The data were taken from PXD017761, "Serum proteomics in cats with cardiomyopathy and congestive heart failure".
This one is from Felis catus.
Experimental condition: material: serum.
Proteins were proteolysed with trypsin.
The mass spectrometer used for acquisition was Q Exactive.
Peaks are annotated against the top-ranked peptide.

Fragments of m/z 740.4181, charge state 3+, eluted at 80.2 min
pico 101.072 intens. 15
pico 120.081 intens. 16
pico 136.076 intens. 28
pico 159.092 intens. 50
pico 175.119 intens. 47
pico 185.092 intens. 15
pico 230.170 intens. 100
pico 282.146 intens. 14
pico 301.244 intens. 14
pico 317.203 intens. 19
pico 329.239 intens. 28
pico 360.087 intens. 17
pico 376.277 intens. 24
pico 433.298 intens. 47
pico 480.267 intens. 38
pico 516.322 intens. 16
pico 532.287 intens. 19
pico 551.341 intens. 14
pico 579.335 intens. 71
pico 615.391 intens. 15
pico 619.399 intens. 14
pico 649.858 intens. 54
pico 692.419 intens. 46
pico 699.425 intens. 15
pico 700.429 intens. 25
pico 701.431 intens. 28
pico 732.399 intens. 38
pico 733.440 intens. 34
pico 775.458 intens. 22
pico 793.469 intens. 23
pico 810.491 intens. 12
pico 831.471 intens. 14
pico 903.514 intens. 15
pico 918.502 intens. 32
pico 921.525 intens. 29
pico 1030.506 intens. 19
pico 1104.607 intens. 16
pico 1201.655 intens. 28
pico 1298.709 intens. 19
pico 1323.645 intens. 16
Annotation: 175.119 [y(1)], 532.287 [y(5)], 732.399 [y(7)], 831.471 [y(8)], 918.502 [y(9)], 1104.607 [y(11)], 1201.655 [y(12)], 1298.709 [y(13)], 649.858 [y(13)²⁺], 317.203 [b(1)], 480.267 [b(2)], 579.335 [b(3)], 692.419 [b(4)], 793.469 [b(5)], 921.525 [b(6)], 775.458 [b(5)-H2O], 903.514 [b(6)-H2O], 551.341 [a(3)], 185.092 [internal PS], 282.146 [internal PPS], 101.072 [immonium Q], 136.076 [immonium Y], 230.170 [intact tag]
Suggested sequence: (tmt)-SYVLTQPPSVSVSLGQTAR
P(correct): 0.99
Lower-ranked matches: none
Modifications: a TMT 6/10/11-plex tag on the N-terminus; Formula: C95[13C]4H164N25[15N]O31; Theoretical neutral mass: 2218.2160 Da; Explained intensity: 65%; Protein's organism: Felis catus; Peptide ends: one end was not made by the enzyme; Residues the ladder does not order: S9-V10, S13-L14, G15-A18